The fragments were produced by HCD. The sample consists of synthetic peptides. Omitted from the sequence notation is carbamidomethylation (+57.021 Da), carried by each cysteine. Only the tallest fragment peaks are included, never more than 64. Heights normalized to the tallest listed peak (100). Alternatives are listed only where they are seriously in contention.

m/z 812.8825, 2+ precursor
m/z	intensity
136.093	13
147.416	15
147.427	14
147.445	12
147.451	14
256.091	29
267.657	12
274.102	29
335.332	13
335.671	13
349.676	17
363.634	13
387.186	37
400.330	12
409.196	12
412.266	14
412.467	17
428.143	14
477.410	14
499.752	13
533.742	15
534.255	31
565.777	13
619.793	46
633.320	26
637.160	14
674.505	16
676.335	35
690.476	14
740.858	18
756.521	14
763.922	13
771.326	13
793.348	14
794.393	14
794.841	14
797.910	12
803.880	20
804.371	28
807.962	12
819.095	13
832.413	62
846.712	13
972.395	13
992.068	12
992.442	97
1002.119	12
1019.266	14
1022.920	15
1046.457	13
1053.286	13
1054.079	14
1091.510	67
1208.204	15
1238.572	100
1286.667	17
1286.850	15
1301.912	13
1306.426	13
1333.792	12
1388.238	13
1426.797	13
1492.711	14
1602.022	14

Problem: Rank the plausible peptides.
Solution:
1) GSEIFVCPYCHKK | 0.99

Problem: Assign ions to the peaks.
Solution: 256.091 is b3-H2O; 274.102 is b3; 387.186 is b4; 412.266 is y3; 534.255 is b5; 619.793 is y9++; 633.320 is b6; 676.335 is y10++; 740.858 is y11++; 793.348 is b7; 803.880 is precursor-H2O++; 804.371 is precursor-NH3++; 832.413 is y6; 992.442 is y7; 1091.510 is y8; 1238.572 is y9

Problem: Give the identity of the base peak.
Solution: Ion: y9. m/z: 1238.572. Corresponds to the last 9 residues (FVCPYCHKK), charge 1+.